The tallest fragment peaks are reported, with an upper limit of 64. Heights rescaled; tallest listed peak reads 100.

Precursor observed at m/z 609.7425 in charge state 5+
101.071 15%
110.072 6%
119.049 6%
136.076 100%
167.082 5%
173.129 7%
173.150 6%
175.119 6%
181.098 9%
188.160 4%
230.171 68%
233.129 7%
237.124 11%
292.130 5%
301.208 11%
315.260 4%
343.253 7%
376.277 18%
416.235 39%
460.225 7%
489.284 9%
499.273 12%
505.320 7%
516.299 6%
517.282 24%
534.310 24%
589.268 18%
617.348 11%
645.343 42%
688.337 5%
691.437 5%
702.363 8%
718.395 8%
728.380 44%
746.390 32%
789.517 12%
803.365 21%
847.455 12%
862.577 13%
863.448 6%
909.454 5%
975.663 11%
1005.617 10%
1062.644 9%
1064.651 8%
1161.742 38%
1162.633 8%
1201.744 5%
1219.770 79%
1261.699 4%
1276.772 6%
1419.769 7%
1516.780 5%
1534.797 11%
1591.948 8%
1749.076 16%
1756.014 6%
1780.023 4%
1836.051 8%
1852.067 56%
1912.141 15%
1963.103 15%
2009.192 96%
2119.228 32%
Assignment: [TMT6plex]-ADTQTYQPYNK[TMT6plex]DWIK[TMT6plex]EK[TMT6plex]
ID confidence: confident
Molecular formula: C128[13C]16H222N28[15N]4O39; Monoisotopic mass: 3043.6790 Da; Intensity explained: 50%; Observed mass: 3043.676 Da; Residues whose order the peaks leave open: Q7-K11
Assignments: 101.07 is imm. Q, 136.08 is imm. Y, 230.17 is cleaved tag, 292.13 is int. YQ, 301.21 is b1, 376.28 is y1, 416.24 is b2, 489.28 is a3, 499.27 is b3-18, 505.32 is y2, 517.28 is b3, 617.35 is a4, 645.34 is b4, 718.40 is a5, 728.38 is b5-18, 746.39 is b5, 847.46 is int. PYNK[TMT6plex]D, 862.58 is y3, 909.45 is b6, 975.66 is y4, 1161.74 is y5, 1261.70 is b15-18^2+, 1276.77 is y6, 2119.23 is y11-17

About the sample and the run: The sample is from Homo sapiens. Sample details: strain: iPSC line with NKX2-1 GFP and SFTPC tdTomato reporters; material: iPSC-derived alveolar epithelial type 2 cells; genotype: doxycycline-inducible KRAS G12D in AAVS1; extract: whole proteome; tmt mix: doxycycline vs vehicle. The enzyme used for digestion was trypsin. The mass spectrometer used for acquisition was Q Exactive HF-X. These are deconvoluted peaks, so an ion of higher charge, the precursor included, can appear at its 1+ m/z.